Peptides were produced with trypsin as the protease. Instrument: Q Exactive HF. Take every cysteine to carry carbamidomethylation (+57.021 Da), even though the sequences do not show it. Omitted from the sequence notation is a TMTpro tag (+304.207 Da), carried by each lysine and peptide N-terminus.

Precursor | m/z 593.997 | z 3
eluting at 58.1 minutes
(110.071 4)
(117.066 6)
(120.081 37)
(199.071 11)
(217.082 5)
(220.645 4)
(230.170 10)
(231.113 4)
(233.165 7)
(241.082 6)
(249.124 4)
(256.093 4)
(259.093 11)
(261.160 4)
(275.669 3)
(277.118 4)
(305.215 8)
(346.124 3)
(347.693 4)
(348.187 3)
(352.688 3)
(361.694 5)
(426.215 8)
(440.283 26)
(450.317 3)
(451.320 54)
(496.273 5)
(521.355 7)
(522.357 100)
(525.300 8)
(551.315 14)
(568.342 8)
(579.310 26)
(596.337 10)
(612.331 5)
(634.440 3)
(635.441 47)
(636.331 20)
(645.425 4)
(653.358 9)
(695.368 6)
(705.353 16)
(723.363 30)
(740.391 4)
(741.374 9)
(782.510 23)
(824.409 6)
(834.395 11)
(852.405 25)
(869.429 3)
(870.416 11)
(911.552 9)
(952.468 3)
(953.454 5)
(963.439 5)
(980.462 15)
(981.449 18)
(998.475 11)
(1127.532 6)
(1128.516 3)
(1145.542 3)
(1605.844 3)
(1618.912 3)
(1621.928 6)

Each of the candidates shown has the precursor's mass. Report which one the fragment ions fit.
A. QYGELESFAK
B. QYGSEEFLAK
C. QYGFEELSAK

Option: B; peptide: QYGSEEFLAK.

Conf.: 99%
Interpreted peaks:
mz,ion
522.357,y(2)
451.320,y(1)
635.441,y(3)
120.081,immonium F
723.363,b(4)-NH3
579.310,b(2)-NH3
852.405,b(5)-NH3
782.510,y(4)
636.331,b(3)-NH3
981.449,b(6)-NH3
980.462,b(6)-H2O
998.475,b(6)
199.071,internal-SE-H2O
259.093,internal-EE
596.337,b(2)
911.552,y(5)
653.358,b(3)
568.342,a(2)
305.215,cleaved tag
233.165,internal-FL-CO
241.082,internal-EE-H2O
1127.532,b(7)-H2O
217.082,internal-SE
277.118,internal-EF
261.160,internal-FL
249.124,internal-EF-CO
740.391,b(4)
346.124,internal-SEE
1145.542,b(7)
1128.516,b(7)-NH3
869.429,b(5)